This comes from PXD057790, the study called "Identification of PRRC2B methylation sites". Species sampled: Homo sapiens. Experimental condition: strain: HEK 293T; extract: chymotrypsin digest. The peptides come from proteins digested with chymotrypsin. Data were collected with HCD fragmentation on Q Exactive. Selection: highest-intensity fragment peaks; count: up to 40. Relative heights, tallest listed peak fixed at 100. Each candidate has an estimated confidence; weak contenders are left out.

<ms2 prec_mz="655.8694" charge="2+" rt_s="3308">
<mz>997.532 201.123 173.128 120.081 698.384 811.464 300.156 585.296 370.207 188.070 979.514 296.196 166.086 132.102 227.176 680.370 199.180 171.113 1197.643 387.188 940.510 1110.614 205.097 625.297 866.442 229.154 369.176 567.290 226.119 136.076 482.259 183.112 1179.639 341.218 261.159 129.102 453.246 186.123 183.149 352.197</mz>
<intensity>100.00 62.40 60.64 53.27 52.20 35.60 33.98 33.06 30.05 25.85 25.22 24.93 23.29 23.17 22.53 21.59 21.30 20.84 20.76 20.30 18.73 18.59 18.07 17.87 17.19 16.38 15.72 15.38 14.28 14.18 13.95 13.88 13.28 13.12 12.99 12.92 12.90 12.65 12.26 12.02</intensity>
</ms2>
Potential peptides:
- ISIGEIINTHTL (prob. 99%)
Modified residues: none; Chemical formula: C58H99N15O19; Monoisotopic mass: 1309.7242 Da; Precursor mass error: +0.1 ppm; Matched intensity: 74%; Bonds covered: 9 of 11; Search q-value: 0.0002; Protein match: Ras GTPase-activating-like protein IQGAP1 (IQGAP1, P46940); Residues: 1297-1308
Peak labels: 132.102 y1 | 370.207 y3 | 585.296 y5 | 698.384 y6 | 811.464 y7 | 940.510 y8 | 997.532 y9 | 1110.614 y10 | 1197.643 y11 | 201.123 b2 | 1179.639 b11 | 352.197 y3-H2O | 453.246 y4-H2O | 567.290 y5-H2O | 680.370 y6-H2O | 979.514 y9-H2O | 183.112 b2-H2O | 296.196 b3-H2O | 482.259 b5-H2O | 173.128 a2 | 171.113 int IG | 199.180 int II-CO | 227.176 int II | 300.156 int IGE | 341.218 int IIN | 387.188 int SIGE